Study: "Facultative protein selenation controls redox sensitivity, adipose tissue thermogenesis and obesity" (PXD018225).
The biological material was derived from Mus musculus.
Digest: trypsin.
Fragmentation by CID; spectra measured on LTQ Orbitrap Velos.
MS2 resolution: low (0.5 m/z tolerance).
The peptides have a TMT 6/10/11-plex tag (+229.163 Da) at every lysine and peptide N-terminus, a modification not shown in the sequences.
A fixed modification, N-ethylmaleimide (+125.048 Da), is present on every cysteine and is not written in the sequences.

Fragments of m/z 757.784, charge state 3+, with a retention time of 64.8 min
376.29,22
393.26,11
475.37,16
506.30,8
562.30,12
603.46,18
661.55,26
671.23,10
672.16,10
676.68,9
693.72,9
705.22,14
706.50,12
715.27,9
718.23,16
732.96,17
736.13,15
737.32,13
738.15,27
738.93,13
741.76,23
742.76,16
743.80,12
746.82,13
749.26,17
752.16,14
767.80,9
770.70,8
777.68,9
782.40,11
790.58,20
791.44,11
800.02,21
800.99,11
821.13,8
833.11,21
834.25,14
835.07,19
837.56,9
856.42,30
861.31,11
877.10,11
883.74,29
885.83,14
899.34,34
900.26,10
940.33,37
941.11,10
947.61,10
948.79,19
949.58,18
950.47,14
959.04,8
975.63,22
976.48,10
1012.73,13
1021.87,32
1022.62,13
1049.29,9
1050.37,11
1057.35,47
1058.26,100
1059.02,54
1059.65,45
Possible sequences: {"YLTMVLSSKGEEVK": "secure"}
Modified residues: only the fixed ones
Calculated mass: 2270.3164 Da
Cleavages seen: 9 of 13
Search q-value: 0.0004
Order not fixed by the main ion series: S7-K9, G10-E12
Interpreted peaks:
| m/z | ion |
|---|---|
| 376.29 | y1 +K |
| 475.37 | y2 +V |
| 790.58 | y5 +GEE |
| 661.55 | y8^2+ +SSK |
| 718.23 | y9^2+ +L |
| 767.80 | y10^2+ +V |
| 833.11 | y11^2+ +M |
| 883.74 | y12^2+ +T |
| 940.33 | y13^2+ +L |
| 393.26 | b1 +Y |
| 506.30 | b2 +L |
| 837.56 | b5 +TMV |
| 741.76 | b9^2+ |
| 899.34 | b12^2+ +GEE |
| 948.79 | b13^2+ +V |
| 791.44 | y5 M+1 |